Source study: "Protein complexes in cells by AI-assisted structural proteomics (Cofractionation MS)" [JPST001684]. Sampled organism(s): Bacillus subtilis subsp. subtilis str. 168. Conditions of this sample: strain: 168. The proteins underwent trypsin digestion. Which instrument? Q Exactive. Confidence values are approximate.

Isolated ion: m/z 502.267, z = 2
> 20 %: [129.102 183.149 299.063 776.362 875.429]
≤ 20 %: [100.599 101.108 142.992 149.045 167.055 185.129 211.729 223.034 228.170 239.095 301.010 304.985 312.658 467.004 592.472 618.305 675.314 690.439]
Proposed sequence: KVTGSGNNGR(me)
Confidence: 35%
Annotated peaks: y8 776.362, y9 875.429, y7 675.314, b2 228.170, a1 101.108